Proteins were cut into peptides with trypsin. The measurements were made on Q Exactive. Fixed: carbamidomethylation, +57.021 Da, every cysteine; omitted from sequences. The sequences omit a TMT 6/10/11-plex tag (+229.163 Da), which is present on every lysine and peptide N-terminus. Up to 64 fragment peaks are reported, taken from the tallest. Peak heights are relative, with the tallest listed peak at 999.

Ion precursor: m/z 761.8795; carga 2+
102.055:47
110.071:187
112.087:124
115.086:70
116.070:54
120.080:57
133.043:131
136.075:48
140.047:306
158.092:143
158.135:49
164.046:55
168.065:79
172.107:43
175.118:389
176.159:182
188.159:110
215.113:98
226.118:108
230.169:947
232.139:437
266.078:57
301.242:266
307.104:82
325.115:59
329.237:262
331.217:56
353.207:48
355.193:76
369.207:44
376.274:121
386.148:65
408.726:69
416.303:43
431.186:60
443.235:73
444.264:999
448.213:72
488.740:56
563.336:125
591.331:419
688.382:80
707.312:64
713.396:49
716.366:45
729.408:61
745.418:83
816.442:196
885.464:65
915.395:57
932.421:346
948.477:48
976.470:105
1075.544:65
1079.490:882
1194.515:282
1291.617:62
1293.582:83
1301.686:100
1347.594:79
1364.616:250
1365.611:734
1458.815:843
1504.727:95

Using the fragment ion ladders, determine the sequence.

The precursor m/z of 761.8795 at charge 2+ translates to a neutral mass of 1521.744 Da.

y-ion ladder, read starting at the C-terminus, from H2O plus a proton (19.018):
y1 175.118: +156.100 = R
y2 232.139: +57.021 = G
y4 448.213: +216.074 = a gap consistent with D + T, or E + S
y6 707.312: +259.099 = a gap consistent with C(+57.02) + V, or M + Q
y8 932.421: +225.109 = a gap consistent with P + Q
y9 1079.490: +147.069 = F
y10 1194.515: +115.025 = D
The whole peptide (MH+) lies 328.24 above the last y ion, matching V with the terminal +229.16

In the b series, reading runs from the N-terminus and begins at a proton (1.007):
b1 329.237: +328.230 = V with the terminal +229.16
b2 444.264: +115.027 = D
b3 591.331: +147.067 = F
b4 688.382: +97.051 = P
b5 816.442: +128.060 = Q
b6 976.470: +160.028 = C(+57.02)
b7 1075.544: +99.074 = V
b9 1291.617: +216.073 = a gap consistent with D + T, or E + S
Gap from the last b ion to MH+ - H2O: 213.12 = a gap consistent with G + R, or N + V

Partial sequence: VDFPQCV(216.073 Da)GR.

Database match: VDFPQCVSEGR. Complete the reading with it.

Gap 216.073 -> SE (216.075)
Peptide mass: 1521.745 Da (calculated).

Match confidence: 99%
Ion assignments: 175.118 (y1 +R), 232.139 (y2 +G), 448.213 (y4 +SE), 707.312 (y6 +CV), 932.421 (y8 +PQ), 1079.490 (y9 +F), 1194.515 (y10 +D), 329.237 (b1 +V), 444.264 (b2 +D), 591.331 (b3 +F), 688.382 (b4 +P), 816.442 (b5 +Q), 976.470 (b6 +C), 1075.544 (b7 +V), 1291.617 (b9 +SE), 158.092 (y1-NH3), 215.113 (y2-NH3), 431.186 (y4-NH3), 915.395 (y8-NH3), 301.242 (a1), 563.336 (a3), 948.477 (a6), 226.118 (int(PQ)), 386.148 (int(PQC)), 102.055 (E immonium), 112.087 (R-NH3 immonium), 120.080 (F immonium), 133.043 (C(cam) immonium), 230.169 (tag ion)